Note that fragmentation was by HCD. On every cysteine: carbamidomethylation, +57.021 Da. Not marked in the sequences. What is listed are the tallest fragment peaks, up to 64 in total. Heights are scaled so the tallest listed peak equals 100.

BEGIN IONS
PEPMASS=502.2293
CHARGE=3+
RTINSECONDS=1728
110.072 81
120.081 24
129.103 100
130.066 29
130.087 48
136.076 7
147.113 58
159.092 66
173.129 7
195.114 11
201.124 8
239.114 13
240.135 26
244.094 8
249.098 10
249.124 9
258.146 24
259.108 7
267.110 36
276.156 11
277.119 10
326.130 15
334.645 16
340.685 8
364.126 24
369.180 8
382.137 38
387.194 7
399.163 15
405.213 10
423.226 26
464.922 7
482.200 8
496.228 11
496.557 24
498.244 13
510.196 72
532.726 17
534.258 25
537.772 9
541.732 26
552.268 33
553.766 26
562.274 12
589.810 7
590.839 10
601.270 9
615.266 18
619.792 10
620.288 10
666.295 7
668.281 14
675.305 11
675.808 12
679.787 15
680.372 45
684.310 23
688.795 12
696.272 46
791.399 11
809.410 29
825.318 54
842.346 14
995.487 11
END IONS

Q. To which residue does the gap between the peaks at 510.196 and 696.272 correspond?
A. A difference of 186.076 is observed; it matches tryptophan (W), residue mass 186.079.

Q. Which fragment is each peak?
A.
129.103,y1-H2O+
110.072,H immonium
510.196,b4+
159.092,W immonium
147.113,y1+
825.318,b6+
130.087,y1-NH3+
696.272,b5+
382.137,b3+
267.110,b2+
552.268,y4+
809.410,y6+
541.732,b8++
423.226,y3+
553.766,y8-NH3++
534.258,y4-H2O+
258.146,y2-H2O+
364.126,b3-H2O+
120.081,F immonium
496.557,prec-NH3+++
684.310,y10++
615.266,b9++
532.726,b8-H2O++
679.787,b10++
668.281,a5+
239.114,a2+
498.244,y7++
675.808,y10-H2O++ M+1
562.274,y8++
995.487,y7+
496.228,prec-H2O+++
675.305,y10-H2O++
791.399,y6-H2O+
276.156,y2+
405.213,y3-H2O+
249.098,b2-H2O+
620.288,y9++ M+1
619.792,y9++
277.119,internal EF
249.124,internal EF-CO
482.200,a4+
244.094,internal DQ
340.685,y5++
259.108,internal EF-H2O

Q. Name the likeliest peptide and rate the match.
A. HEDQWEKEFEK - 0.99

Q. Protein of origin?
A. Tetratricopeptide repeat protein 4 (TTC4, O95801), residues 31 to 41.

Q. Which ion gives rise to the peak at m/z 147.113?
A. What appears at m/z 147.113 is y1+, namely the last residue (K), charge 1+.